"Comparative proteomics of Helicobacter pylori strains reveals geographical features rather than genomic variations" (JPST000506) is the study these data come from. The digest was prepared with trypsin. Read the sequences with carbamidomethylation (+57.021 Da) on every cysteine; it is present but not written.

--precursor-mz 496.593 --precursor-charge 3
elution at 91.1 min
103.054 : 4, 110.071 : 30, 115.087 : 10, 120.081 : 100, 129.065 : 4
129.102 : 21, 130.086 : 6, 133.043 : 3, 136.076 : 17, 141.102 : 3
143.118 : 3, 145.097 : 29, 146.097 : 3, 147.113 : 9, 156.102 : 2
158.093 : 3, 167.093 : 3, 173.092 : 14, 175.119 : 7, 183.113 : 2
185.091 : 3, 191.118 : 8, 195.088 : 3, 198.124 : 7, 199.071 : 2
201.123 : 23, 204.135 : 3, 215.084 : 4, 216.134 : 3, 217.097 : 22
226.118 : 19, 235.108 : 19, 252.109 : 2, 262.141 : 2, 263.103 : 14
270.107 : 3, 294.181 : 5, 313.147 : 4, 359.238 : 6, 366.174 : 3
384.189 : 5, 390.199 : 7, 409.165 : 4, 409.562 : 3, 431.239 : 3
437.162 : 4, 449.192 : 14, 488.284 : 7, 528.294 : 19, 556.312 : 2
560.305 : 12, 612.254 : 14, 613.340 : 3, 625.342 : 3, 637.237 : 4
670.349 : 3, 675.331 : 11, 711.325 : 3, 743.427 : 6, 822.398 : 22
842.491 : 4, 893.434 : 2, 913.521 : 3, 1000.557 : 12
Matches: {"FDPQSAVSKPHFK": 0.99}
Mods: none | Chemical formula: C69H102N18O19 | Calculated mass: 1486.7569 Da | Intensity explained: 43% | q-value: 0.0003 | Protein: Fumarate reductase iron-sulfur subunit (frdB, O06914)
Annotated peaks:
103.054 : 4 [?], 110.071 : 30 [imm H], 115.087 : 10 [?], 120.081 : 100 [imm F], 129.065 : 4 [?]
129.102 : 21 [y1-H2O], 130.086 : 6 [y1-NH3], 133.043 : 3 [?], 136.076 : 17 [?], 141.102 : 3 [?]
143.118 : 3 [?], 145.097 : 29 [?], 146.097 : 3 [?], 147.113 : 9 [y1], 156.102 : 2 [?]
158.093 : 3 [?], 167.093 : 3 [?], 173.092 : 14 [?], 175.119 : 7 [?], 183.113 : 2 [?]
185.091 : 3 [?], 191.118 : 8 [?], 195.088 : 3 [?], 198.124 : 7 [?], 199.071 : 2 [?]
201.123 : 23 [?], 204.135 : 3 [?], 215.084 : 4 [?], 216.134 : 3 [?], 217.097 : 22 [?]
226.118 : 19 [?], 235.108 : 19 [a2], 252.109 : 2 [?], 262.141 : 2 [?], 263.103 : 14 [b2]
270.107 : 3 [?], 294.181 : 5 [y2], 313.147 : 4 [?], 359.238 : 6 [?], 366.174 : 3 [?]
384.189 : 5 [internal-PQSA], 390.199 : 7 [?], 409.165 : 4 [?], 409.562 : 3 [?], 431.239 : 3 [y3]
437.162 : 4 [?], 449.192 : 14 [?], 488.284 : 7 [?], 528.294 : 19 [y4], 556.312 : 2 [?]
560.305 : 12 [?], 612.254 : 14 [?], 613.340 : 3 [y11(2+)], 625.342 : 3 [?], 637.237 : 4 [?]
670.349 : 3 [?], 675.331 : 11 [?], 711.325 : 3 [?], 743.427 : 6 [y6], 822.398 : 22 [?]
842.491 : 4 [y7], 893.434 : 2 [?], 913.521 : 3 [y8], 1000.557 : 12 [y9]